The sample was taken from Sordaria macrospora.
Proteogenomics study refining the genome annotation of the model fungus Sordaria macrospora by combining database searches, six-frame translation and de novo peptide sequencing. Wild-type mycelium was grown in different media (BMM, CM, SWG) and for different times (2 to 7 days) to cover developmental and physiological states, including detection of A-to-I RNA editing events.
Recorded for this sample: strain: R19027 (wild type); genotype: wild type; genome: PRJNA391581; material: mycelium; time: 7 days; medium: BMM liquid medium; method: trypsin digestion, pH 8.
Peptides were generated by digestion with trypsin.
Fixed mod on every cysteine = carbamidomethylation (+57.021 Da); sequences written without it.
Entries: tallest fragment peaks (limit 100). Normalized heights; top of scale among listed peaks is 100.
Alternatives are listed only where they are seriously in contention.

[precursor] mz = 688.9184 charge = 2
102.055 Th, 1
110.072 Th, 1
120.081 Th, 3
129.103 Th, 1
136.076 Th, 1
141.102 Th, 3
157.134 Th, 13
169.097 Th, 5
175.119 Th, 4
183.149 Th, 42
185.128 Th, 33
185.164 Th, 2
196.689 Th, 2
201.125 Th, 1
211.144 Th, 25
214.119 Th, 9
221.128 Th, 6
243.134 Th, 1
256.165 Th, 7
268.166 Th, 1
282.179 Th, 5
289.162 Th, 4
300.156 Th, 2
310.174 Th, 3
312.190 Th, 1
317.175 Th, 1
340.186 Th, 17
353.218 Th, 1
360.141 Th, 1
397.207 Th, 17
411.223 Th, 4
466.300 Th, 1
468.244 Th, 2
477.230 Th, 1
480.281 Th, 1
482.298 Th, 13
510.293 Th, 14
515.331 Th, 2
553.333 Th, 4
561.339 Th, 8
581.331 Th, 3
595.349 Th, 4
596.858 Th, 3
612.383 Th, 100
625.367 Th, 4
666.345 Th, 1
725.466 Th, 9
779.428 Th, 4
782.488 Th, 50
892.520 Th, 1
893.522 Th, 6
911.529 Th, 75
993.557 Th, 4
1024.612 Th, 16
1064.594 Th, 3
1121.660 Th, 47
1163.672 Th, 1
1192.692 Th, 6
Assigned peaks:
mz,ion
102.055,immonium E
141.102,int(AP-CO)
157.134,a(2)
169.097,int(AP)
175.119,y(1)
183.149,int(PI-CO)
185.128,b(2)
211.144,int(PI)
243.134,int(IE)
256.165,b(3)
268.166,int(GIP)
282.179,int(LAP)
289.162,y(2)
300.156,int(IEG)
340.186,int(PIE)
353.218,b(4)
397.207,int(PIEG)
411.223,int(APIE)
466.300,b(5)
510.293,int(PIEGI)
515.331,y(4)
561.339,y(10)++
595.349,b(6)
596.858,y(11)++
612.383,y(5)
725.466,y(6)
782.488,y(7)
893.522,y(8)-H2O
911.529,y(8)
1024.612,y(9)
1121.660,y(10)
1192.692,y(11)
Proposed peptide: ALAPIEGIPLINR
Confidence: 99%
Modifications: none
Molecular formula: C63H109N17O17
Calculated mass: 1375.8187 Da
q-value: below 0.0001
From protein: Uncharacterized protein (SMACR_00362, A0A8S8ZJA0)
Location: 1262-1274
Taxon: Sordaria macrospora
Order not shown by the fragments: A1-L2